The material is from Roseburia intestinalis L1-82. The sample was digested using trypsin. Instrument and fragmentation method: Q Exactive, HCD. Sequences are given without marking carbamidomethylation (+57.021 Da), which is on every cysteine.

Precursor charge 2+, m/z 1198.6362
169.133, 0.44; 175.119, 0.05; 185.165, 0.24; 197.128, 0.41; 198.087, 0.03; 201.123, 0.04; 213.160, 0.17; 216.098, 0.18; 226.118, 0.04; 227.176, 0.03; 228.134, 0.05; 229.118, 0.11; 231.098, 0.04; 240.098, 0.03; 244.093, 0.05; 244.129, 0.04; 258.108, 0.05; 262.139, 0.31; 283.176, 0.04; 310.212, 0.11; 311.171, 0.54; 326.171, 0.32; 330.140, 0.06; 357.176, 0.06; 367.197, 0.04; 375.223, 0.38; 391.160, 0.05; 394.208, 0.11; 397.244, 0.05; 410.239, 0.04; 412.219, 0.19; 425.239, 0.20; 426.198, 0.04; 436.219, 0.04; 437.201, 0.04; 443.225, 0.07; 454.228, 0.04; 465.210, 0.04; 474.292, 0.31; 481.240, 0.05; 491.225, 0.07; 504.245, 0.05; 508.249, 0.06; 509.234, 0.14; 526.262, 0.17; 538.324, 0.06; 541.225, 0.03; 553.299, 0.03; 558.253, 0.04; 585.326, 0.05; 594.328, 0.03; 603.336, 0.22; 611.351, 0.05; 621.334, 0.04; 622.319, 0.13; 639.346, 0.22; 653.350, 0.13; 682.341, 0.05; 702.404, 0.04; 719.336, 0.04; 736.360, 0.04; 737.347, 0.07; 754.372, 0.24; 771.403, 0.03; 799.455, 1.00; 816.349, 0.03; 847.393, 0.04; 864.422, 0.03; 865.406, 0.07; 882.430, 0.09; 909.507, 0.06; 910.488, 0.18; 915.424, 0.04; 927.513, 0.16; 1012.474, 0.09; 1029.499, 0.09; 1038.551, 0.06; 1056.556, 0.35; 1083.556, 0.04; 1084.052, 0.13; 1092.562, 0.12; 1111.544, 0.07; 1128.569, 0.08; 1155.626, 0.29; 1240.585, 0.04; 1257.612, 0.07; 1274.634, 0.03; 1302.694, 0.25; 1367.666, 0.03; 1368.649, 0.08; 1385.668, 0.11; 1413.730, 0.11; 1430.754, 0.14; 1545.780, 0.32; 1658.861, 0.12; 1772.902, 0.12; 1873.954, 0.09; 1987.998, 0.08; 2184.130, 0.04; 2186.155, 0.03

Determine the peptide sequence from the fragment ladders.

Since the precursor at m/z 1198.6362 has charge 2+, its neutral mass is 2395.258 Da.

y ions, from the C-terminus, starting at water plus a proton (19.018):
y2 262.139: +243.121 = a gap, perhaps D + K, or R + S
y3 375.223: +113.084 = L/I
y4 474.292: +99.069 = V
y5 603.336: +129.044 = E
y6 702.404: +99.068 = V
y7 799.455: +97.051 = P
y8 927.513: +128.058 = Q
y9 1056.556: +129.043 = E
y10 1155.626: +99.070 = V
y11 1302.694: +147.068 = F
y12 1430.754: +128.060 = Q
y13 1545.780: +115.026 = D
y14 1658.861: +113.081 = L/I
y15 1772.902: +114.041 = N
y16 1873.954: +101.052 = T
y17 1987.998: +114.044 = N
y19 2184.130: +196.132 = a gap, perhaps P + V
Subtracting the last y ion from MH+: 212.14 = a gap, perhaps L/I + V

Starting from a proton (1.007), the b series reads from the N-terminus:
b2 213.160: +212.153 = a gap, perhaps L/I + V
b3 310.212: +97.052 = P

Between the cleavages of b 310.212 and y 1987.998, by the precursor mass: 99.06 = V

Combined: <gap 212.153>PVNTNLDQFVEQPVEVL<gap 243.121>. These steps give only the mass of each gap. L stands for leucine or isoleucine, which have the same mass.

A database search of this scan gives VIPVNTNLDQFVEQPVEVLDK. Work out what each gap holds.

- VI: calculated 212.152, observed 212.153
- DK: calculated 243.122, observed 243.121
The peptide's calculated mass is 2395.263 Da.

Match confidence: 99%
Ion assignments: 262.139 y2 | 375.223 y3 | 474.292 y4 | 603.336 y5 | 702.404 y6 | 799.455 y7 | 927.513 y8 | 1056.556 y9 | 1155.626 y10 | 1302.694 y11 | 1430.754 y12 | 1545.780 y13 | 1658.861 y14 | 1772.902 y15 | 1873.954 y16 | 1987.998 y17 | 2184.130 y19 | 1092.562 y19^2 | 213.160 b2 | 310.212 b3 | 244.129 y2-H2O | 585.326 y5-H2O | 909.507 y8-H2O | 910.488 y8-NH3 | 1038.551 y9-H2O | 1413.730 y12-NH3 | 1083.556 y19-H2O^2 | 1084.052 y19-NH3^2 | 185.165 a2 | 169.133 int. PV-CO | 197.128 int. PV | 198.087 int. NT-H2O | 201.123 int. LD-CO | 216.098 int. NT | 226.118 int. QP | 228.134 int. NL | 229.118 int. LD | 240.098 int. EQ-H2O | 244.093 int. DQ | 258.108 int. EQ | 311.171 int. PVN | 326.171 int. PVE | 330.140 int. NTN | 357.176 int. LDQ | 391.160 int. DQF | 412.219 int. PVNT | 425.239 int. PVEV | 443.225 int. NTNL | 454.228 int. VEQP | 504.245 int. LDQF | 526.262 int. PVNTN | 538.324 int. PVEVL | 639.346 int. PVNTNL | 653.350 int. PVEVLD